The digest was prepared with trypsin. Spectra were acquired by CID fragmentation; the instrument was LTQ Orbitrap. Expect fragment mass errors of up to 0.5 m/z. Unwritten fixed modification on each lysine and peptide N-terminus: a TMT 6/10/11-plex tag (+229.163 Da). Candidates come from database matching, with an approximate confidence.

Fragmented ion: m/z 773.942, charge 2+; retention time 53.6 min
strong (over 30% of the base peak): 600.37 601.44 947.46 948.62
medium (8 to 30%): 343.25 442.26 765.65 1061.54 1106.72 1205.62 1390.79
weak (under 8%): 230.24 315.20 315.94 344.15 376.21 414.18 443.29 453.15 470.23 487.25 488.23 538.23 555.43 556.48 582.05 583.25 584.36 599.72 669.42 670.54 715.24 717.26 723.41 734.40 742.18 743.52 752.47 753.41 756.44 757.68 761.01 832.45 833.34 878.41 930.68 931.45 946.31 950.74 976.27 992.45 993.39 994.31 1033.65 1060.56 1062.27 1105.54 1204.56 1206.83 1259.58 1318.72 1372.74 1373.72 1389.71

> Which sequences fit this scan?
LVINYDLPTNR (confident, 99%)

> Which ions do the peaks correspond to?
600.37 [y5], 947.46 [b6], 765.65 [p-NH3^2], 442.26 [b2], 343.25 [b1], 555.43 [b3], 1060.56 [b7], 992.45 [y8], 487.25 [y4], 583.25 [y5-NH3], 443.29 [b2 13C], 1105.54 [y9], 669.42 [b4], 1204.56 [y10], 470.23 [y4-NH3], 488.23 [y4 13C], 832.45 [b5], 315.20 [a1], 584.36 [y5-NH3 13C], 1372.74 [b10]